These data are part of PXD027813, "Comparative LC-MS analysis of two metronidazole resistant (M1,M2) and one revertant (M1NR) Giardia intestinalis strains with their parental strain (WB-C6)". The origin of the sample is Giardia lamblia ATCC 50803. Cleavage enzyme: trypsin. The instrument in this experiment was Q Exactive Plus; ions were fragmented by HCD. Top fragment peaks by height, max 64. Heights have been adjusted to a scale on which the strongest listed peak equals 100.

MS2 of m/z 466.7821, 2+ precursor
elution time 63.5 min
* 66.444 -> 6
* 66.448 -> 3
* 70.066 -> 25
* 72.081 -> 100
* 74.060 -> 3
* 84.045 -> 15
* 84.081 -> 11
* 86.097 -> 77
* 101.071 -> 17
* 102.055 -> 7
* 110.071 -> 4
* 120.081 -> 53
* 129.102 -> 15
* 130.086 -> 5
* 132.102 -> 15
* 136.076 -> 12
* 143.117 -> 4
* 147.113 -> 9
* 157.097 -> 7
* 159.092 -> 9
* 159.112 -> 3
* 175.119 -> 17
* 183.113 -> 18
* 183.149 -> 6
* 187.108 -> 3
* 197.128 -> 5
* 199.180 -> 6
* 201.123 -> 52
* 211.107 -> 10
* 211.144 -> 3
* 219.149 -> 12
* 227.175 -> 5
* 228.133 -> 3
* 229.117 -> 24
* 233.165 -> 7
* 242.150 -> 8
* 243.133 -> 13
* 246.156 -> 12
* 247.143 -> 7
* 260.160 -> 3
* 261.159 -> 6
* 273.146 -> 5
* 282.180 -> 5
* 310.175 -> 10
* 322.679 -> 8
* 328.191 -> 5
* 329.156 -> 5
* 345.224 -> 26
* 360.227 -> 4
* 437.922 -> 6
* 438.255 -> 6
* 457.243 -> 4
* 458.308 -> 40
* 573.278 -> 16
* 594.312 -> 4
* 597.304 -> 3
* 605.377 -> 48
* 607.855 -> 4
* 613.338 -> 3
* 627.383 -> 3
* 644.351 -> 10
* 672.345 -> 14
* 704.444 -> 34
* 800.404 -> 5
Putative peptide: EVVFLVAR
Certainty: high
Mods: none
Monoisotopic mass: 931.5491 Da
Intensity explained: 64%
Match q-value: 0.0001
Protein match: Alcohol dehydrogenase 3 (GL50803_003593, E2RTP3)
Organism: Giardia intestinalis
Residues the ladder does not order: E1-V2
Annotated peaks: 72.081 (imm. V) | 84.045 (imm. E-H2O) | 86.097 (imm. L/I) | 102.055 (a1) | 120.081 (imm. F) | 175.119 (y1) | 201.123 (a2) | 211.107 (b2-H2O) | 219.149 (int VF-CO) | 229.117 (b2) | 233.165 (int FL-CO) | 246.156 (y2) | 247.143 (int VF) | 261.159 (int FL) | 310.175 (b3-H2O) | 345.224 (y3) | 360.227 (int VFL) | 457.243 (b4-H2O) | 458.308 (y4) | 605.377 (y5) | 704.444 (y6)